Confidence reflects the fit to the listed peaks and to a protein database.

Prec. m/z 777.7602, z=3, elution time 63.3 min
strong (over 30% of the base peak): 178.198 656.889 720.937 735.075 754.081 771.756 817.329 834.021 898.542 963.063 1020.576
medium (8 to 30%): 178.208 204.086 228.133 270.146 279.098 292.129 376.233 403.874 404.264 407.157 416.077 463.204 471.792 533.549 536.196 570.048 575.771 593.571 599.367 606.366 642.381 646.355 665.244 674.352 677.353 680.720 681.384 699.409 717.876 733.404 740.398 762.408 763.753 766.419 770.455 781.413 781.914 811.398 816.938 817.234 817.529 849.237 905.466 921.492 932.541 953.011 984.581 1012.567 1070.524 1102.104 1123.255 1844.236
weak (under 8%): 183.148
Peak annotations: y7 (699.409); y8 (770.455); y10 (984.581); y12++ (606.366); y13++ (656.889); y14++ (720.937); y16++ (834.021); y17++ (898.542); y18++ (963.063); y19++ (1020.576); y19+++ (680.720); y20++ (1102.104); y20+++ (735.075); y21+++ (754.081); b3 (292.129); b4 (407.157); b5 (536.196); b6 (665.244); b12++ (674.352); b14++ (781.413); b15++ (816.938); parent-H2O+++ (771.756); int YD (279.098); b14++ M+1 (781.914)
Interpretation: AGYDEELIKTARTIASPGRGIL
Posterior probability: 99%
Also possible: none close
Mods: none | Bond coverage: 12 of 21 | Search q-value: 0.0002 | Protein match: Fructose-bisphosphate aldolase (LOC112283970, A0A2K1LA76) | Residues: 42-63 | Protein's organism: Physcomitrium patens | Stretches of unproven order: A11-R12, T13-I14, S16-L22

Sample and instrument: Taxonomy: Physcomitrium patens. Sample conditions: material: gametophore; extract: endogenous peptides. These are peptides measured without any protease digest. The spectra come from Q Exactive HF, and fragmentation was by HCD.